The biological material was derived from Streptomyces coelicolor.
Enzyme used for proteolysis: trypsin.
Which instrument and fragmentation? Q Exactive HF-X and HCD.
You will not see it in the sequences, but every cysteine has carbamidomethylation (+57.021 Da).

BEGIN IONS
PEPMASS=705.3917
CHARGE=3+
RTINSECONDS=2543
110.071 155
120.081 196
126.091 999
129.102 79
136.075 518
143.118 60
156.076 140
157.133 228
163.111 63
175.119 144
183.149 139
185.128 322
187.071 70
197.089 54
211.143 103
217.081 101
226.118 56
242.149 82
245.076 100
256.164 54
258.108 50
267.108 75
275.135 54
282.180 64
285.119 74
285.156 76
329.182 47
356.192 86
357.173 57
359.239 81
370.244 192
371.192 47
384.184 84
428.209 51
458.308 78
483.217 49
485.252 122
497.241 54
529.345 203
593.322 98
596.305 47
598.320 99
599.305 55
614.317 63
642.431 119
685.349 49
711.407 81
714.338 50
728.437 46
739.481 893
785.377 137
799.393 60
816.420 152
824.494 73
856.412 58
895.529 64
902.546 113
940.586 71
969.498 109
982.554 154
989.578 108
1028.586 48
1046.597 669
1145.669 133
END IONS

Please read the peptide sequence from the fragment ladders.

The precursor has m/z 705.3917 and charge 3+, which gives a neutral mass of 2113.153 Da.

y-ion series, C-terminus onward, starting at 19.018 (water plus a proton):
y1 175.119: +156.101 = R
y3 359.239: +184.120 = maybe A + L/I; order not shown
y4 458.308: +99.069 = V
y5 529.345: +71.037 = A
y6 642.431: +113.086 = L/I
y7 739.481: +97.050 = P
y8 902.546: +163.065 = Y
y9 989.578: +87.032 = S
y10 1046.597: +57.019 = G
y11 1145.669: +99.072 = V
From the last y ion to the whole peptide (MH+): 968.49 = unidentified residues

With a proton (1.007) as the starting point, the b ladder from the N-terminus reads:
b2 185.128: +184.121 = maybe A + L/I; order not shown
b3 256.164: +71.036 = A
b4 371.192: +115.028 = D
b5 428.209: +57.017 = G
b7 614.317: +186.108 = maybe S + V; order not shown
b8 685.349: +71.032 = A
b9 799.393: +114.044 = N
b ion 969.498: +170.105 = maybe A + V, or G + L/I; order not shown

Combined: (184.121 Da)ADG(186.108 Da)AN(170.105 Da)VGSYPLAV(184.120 Da)R. These steps give only the mass of each gap. L = Leu or Ile.

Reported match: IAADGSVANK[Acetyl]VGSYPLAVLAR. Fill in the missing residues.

IA accounts for the 184.121 gap (calc. 184.121).
SV accounts for the 186.108 gap (calc. 186.100).
K[Acetyl] accounts for the 170.105 gap (calc. 170.106).
LA accounts for the 184.120 gap (calc. 184.121).
Its calculated mass is 2113.153 Da, and the precursor gives 2113.153.

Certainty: 0.99
Peak assignments: 126.091 -> imm(K(ac)-NH3); 136.075 -> imm(Y); 143.118 -> imm(K(ac)); 157.133 -> a2+; 175.119 -> y1+; 183.149 -> PL-CO internal; 185.128 -> b2+; 187.071 -> AD internal; 211.143 -> PL internal; 256.164 -> b3+; 258.108 -> AAD internal; 282.180 -> PLA internal; 285.156 -> NK[Acetyl] internal; 356.192 -> ANK[Acetyl] internal; 359.239 -> y3+; 370.244 -> y7++; 371.192 -> b4+; 428.209 -> b5+; 458.308 -> y4+; 485.252 -> b10++; 529.345 -> y5+; 596.305 -> b7-H2O+; 614.317 -> b7+; 642.431 -> y6+; 685.349 -> b8+; 739.481 -> y7+; 799.393 -> b9+; 902.546 -> y8+; 969.498 -> b10+; 989.578 -> y9+; 1028.586 -> y10-H2O+; 1046.597 -> y10+; 1145.669 -> y11+